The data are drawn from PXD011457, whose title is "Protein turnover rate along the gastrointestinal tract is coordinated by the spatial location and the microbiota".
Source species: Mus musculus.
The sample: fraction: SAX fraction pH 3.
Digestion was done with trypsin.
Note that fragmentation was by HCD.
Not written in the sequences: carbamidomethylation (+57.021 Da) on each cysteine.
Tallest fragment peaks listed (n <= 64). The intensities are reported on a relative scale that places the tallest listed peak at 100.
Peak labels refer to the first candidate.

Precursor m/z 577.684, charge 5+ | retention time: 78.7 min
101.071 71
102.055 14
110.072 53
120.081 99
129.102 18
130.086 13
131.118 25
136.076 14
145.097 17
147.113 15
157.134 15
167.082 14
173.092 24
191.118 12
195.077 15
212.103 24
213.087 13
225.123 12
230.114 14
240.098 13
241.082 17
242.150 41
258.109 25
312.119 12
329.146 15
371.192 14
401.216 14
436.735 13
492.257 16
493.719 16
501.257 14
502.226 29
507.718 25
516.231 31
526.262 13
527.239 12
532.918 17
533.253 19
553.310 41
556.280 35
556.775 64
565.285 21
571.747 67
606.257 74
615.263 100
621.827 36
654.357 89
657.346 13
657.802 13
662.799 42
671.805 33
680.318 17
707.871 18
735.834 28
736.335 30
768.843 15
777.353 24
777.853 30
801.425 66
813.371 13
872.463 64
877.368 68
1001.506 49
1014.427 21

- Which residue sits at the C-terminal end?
  Lysine (K).

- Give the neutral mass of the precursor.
  With 1.00728 as the proton mass, (m/z − 1.00728) × 5 = 2883.384 Da.

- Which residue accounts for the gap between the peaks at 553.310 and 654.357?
  The gap is 101.047, which matches threonine (T), residue mass 101.048.

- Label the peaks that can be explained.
  b10^2 (615.263), imm. F (120.081), y5 (654.357), b10-H2O^2 (606.257), imm. Q (101.071), b7 (877.368), b9^2 (571.747), y6 (801.425), y7 (872.463), y9-NH3^2 (556.775), imm. H (110.072), y8 (1001.506), b11-H2O^2 (662.799), y4 (553.310), internal-LQ (242.150), y10^2 (621.827), y9-H2O^2 (556.280), b11^2 (671.805), b13-H2O^2 isotope (777.853), b12^2 isotope (736.335), b4 (502.226), b12^2 (735.834), internal-QE (258.109), b8^2 (507.718), b13-H2O^2 (777.353), internal-TA (173.092), internal-QT-H2O (212.103), y9^2 (565.285), b8 (1014.427), y12^2 (707.871), y1-H2O (129.102), internal-TA-CO (145.097), internal-FTSR (492.257), y1 (147.113), internal-QEA (329.146), imm. Y (136.076), internal-LQE (371.192), y6^2 (401.216), internal-QT (230.114), a1 (102.055), y8^2 (501.257), y7^2 (436.735), y1-NH3 (130.086), y11^2 (657.346), internal-QE-H2O (240.098)

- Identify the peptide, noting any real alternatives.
  1. ERESPYDHQSLQTALQEAFTSRYK (firm, 99%)